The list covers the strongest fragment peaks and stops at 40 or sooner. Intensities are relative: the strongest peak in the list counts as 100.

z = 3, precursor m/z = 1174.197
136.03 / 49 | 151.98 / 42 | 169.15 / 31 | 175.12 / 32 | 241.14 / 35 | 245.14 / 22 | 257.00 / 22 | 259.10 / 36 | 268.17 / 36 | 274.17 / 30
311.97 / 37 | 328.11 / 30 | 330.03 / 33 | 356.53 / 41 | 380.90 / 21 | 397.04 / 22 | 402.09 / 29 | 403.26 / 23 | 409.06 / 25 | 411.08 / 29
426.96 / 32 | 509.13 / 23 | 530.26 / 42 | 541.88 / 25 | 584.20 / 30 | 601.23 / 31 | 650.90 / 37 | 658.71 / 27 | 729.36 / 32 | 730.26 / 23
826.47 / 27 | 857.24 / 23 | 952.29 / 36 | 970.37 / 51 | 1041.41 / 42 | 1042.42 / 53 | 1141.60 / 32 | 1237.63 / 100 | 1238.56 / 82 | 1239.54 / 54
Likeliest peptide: no peptide assigned

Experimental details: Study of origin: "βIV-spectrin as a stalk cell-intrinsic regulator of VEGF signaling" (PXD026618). Taxonomy: Mus musculus. The sample: material: endothelial cells; extract: phosphopeptide enrichment, TiO2. Instrument: Orbitrap Fusion Lumos. Expect fragment mass errors of up to 0.5 m/z.